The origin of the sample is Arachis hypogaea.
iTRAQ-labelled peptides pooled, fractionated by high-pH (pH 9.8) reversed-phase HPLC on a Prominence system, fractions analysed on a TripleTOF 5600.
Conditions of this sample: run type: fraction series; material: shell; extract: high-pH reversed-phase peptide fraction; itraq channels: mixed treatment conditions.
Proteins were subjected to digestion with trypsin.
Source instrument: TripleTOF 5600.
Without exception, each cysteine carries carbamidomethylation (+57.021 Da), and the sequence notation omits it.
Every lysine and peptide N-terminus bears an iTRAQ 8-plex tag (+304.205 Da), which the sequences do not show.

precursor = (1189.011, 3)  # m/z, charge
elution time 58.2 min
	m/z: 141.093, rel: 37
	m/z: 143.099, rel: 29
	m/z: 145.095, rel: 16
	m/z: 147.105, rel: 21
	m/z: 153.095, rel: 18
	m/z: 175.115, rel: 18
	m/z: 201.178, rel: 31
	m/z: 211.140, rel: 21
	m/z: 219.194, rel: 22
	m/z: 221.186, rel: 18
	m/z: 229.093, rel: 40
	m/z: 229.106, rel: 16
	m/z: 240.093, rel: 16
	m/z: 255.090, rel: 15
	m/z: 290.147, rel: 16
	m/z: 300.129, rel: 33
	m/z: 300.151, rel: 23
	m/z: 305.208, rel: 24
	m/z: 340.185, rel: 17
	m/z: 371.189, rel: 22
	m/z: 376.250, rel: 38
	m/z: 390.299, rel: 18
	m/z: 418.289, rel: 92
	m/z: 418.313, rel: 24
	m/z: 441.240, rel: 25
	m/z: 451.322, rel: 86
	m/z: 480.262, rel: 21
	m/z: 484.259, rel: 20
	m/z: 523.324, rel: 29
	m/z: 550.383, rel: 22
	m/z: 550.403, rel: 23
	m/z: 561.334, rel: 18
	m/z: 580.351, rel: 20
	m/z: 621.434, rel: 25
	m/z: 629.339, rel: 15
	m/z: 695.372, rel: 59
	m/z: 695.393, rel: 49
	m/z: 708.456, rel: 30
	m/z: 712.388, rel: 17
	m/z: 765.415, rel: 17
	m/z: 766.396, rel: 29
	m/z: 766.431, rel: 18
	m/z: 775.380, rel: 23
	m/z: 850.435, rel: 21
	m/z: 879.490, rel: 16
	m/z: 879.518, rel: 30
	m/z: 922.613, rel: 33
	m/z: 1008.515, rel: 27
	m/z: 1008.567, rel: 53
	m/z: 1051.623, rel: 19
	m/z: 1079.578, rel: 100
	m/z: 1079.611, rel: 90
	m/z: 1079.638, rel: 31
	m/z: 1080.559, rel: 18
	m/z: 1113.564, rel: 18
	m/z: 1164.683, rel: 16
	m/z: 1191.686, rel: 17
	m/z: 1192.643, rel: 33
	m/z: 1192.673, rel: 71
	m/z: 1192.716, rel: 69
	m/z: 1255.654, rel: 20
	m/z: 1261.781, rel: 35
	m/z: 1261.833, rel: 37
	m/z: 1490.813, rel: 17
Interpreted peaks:
- y1 +K, 451.322
- y2 +V, 550.383
- y3 +A, 621.434
- y4 +S, 708.456
- y7 +ETL, 1051.623
- y9 +PI, 1261.781
- b1 +A, 376.250
- b2 +F, 523.324
- b3 +G, 580.351
- b4 +D, 695.372
- b5 +A, 766.396
- b6 +L, 879.490
- b7 +E, 1008.515
- b8 +A, 1079.578
- b9 +I, 1192.643
- int PIE, 340.185
- int PMALA, 484.259
Ranking:
#1 AFGDALEAIPMALAENSGLQPIETLSAVK - 0.99
Mods: only the fixed ones
Elemental formula: C145[13C]14H262N38[15N]2O49S